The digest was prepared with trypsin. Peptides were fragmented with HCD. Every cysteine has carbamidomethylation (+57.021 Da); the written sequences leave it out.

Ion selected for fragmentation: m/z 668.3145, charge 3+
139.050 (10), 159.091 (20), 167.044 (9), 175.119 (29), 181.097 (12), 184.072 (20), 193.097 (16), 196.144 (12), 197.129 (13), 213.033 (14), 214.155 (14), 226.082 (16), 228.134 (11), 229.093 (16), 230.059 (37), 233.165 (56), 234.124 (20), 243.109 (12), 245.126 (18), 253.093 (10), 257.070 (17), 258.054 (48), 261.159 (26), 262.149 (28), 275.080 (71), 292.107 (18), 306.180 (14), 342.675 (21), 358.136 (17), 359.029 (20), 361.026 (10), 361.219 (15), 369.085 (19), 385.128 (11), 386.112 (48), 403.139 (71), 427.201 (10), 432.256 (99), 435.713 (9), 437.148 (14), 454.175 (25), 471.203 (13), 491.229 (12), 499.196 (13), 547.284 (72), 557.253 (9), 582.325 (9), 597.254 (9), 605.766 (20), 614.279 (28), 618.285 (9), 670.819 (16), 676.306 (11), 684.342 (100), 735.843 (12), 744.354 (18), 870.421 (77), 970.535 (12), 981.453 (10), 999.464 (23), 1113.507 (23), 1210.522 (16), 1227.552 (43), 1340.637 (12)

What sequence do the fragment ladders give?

The precursor, m/z 668.3145 with charge state 3+, has neutral mass 2001.922 Da.

y series, read from the C-terminus, beginning at water plus a proton (19.018):
y1 175.119: +156.101 = R
y2 262.149: +87.030 = S
y3 361.219: +99.070 = V
y4 432.256: +71.037 = A
y5 547.284: +115.028 = D
y6 684.342: +137.058 = H
y7 870.421: +186.079 = W
y8 999.464: +129.043 = E
y9 1113.507: +114.043 = N
y10 1227.552: +114.045 = N
y11 1340.637: +113.085 = L/I
MH+ exceeds the last y ion by 662.29, corresponding to residues not identified by this step

b ions, from the N-terminus, starting at a proton (1.007):
b2 275.080: +274.073 = a gap consistent with C(+57.02) + N
b3 403.139: +128.059 = Q

From b 403.139, y 1340.637 and the neutral mass: 260.16 = a gap consistent with F + L/I

What the steps support is [gap 274.073]Q[gap 260.16]LNNEWHDAVSR; they leave the rest open. Leu and Ile weigh the same, so both are written L.

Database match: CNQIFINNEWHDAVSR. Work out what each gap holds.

C[Carbamidomethyl]N accounts for the 274.073 gap (calc. 274.074).
IF accounts for the 260.16 gap (calc. 260.152).
Whole peptide: calculated 2001.912 Da, measured 2001.922.

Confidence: 99%
Fragment assignments: 159.091 [immonium W]; 175.119 [y1]; 228.134 [int(IN)]; 229.093 [int(NN)]; 233.165 [int(IF-CO)]; 243.109 [int(NQ)]; 245.126 [y2-NH3]; 253.093 [int(HD)]; 257.070 [b2-H2O]; 258.054 [b2-NH3]; 261.159 [int(IF)]; 262.149 [y2]; 275.080 [b2]; 342.675 [y6(2+)]; 358.136 [int(NNE)]; 361.219 [y3]; 385.128 [b3-H2O]; 386.112 [b3-NH3]; 403.139 [b3]; 427.201 [y7-NH3(2+)]; 432.256 [y4]; 435.713 [y7(2+)]; 491.229 [y8-H2O(2+)]; 499.196 [b4-NH3]; 547.284 [y5]; 557.253 [y9(2+)]; 605.766 [y10-NH3(2+)]; 614.279 [y10(2+)]; 670.819 [y11(2+)]; 684.342 [y6]; 735.843 [y12-NH3(2+)]; 744.354 [y12(2+)]; 870.421 [y7]; 981.453 [y8-H2O]; 999.464 [y8]; 1113.507 [y9]; 1210.522 [y10-NH3]; 1227.552 [y10]; 1340.637 [y11]